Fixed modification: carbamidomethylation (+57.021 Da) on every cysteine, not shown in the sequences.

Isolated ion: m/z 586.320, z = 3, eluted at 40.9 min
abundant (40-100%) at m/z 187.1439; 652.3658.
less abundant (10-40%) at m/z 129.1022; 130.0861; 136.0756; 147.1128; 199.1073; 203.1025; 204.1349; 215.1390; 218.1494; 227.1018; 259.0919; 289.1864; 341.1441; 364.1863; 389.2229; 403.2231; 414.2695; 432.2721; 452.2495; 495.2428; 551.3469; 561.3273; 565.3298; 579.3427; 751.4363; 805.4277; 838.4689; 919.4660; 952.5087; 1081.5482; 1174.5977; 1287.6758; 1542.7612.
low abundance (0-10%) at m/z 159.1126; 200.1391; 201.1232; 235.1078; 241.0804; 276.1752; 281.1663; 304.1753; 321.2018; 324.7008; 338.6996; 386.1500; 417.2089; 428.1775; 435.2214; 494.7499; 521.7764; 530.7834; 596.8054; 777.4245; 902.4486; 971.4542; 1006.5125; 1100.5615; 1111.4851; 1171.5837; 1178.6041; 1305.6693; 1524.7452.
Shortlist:
* RFKFPENSVSLYAAK 0.99
Mods: none
Calculated mass: 1755.9308 Da
Backbone bonds with an ion: 13 of 14
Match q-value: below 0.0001
Residues whose order the peaks leave open: R1-F2
Matched peaks: y1-H2O 129.1022, y1-NH3 130.0861, imm. Y 136.0756, y1 147.1128, internal-PE-CO 199.1073, y2-H2O 200.1391, y2-NH3 201.1232, y2 218.1494, internal-PE 227.1018, internal-YA 235.1078, b4-H2O 2+ 281.1663, y3 289.1864, b2 304.1753, b5 2+ 338.6996, internal-PEN 341.1441, internal-SLY 364.1863, b6 2+ 403.2231, internal-PENS 428.1775, b3 432.2721, y4-NH3 435.2214, y4 452.2495, b8-H2O 2+ 494.7499, b8-NH3 2+ 495.2428, a4 551.3469, b4-H2O 561.3273, y5 565.3298, b4 579.3427, b10 2+ 596.8054, y6 652.3658, y7 751.4363, b6 805.4277, y8 838.4689, b7-NH3 902.4486, b7 919.4660, y9 952.5087, b8 1006.5125, y10 1081.5482, b10-H2O 1174.5977, y11 1178.6041, b11-H2O 1287.6758, b11 1305.6693

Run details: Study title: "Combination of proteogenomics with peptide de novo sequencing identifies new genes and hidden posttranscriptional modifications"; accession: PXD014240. The sample comes from Sordaria macrospora. Conditions of this sample: strain: R19027 (wild type); genotype: wild type; genome: PRJNA391581; material: mycelium; time: 7 days; medium: BMM liquid medium; method: trypsin digestion, pH 8. Digestion enzyme: trypsin.